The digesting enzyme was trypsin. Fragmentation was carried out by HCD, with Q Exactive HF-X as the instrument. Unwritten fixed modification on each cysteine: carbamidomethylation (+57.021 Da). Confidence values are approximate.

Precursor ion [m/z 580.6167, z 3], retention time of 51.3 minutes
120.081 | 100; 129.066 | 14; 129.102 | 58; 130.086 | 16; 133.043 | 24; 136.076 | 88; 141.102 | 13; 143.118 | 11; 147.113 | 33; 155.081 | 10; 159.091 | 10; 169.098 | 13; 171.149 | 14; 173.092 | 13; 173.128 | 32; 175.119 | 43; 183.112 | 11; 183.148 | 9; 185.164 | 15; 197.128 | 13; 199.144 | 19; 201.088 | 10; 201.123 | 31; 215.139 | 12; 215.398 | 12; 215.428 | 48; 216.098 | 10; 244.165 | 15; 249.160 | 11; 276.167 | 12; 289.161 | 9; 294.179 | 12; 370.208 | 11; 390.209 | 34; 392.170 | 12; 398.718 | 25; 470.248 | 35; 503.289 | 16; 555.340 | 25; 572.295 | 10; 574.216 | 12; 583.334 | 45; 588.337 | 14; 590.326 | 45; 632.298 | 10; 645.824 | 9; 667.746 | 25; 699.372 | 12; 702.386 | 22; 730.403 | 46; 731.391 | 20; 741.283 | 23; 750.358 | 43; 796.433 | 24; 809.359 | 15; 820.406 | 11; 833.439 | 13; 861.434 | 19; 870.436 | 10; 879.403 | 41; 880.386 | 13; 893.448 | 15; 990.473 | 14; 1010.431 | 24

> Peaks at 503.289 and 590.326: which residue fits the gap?
For a gap of 87.037, the match is serine (S), with residue mass 87.032.

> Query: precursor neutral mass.
Subtract 1.00728 from the m/z and multiply the result by 3: 1738.828 Da.

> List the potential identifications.
RQGQIFMECSITNR [confident, 99%]

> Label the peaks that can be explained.
imm(F) at 120.081, imm(C(cam)) at 133.043, y1 at 175.119, y2 at 289.161, y3 at 390.209, b4 at 470.248, y4 at 503.289, a5 at 555.340, b5 at 583.334, y5 at 590.326, b6 at 730.403, y6 at 750.358, b7 at 861.434, y7 at 879.403, b8 at 990.473, y8 at 1010.431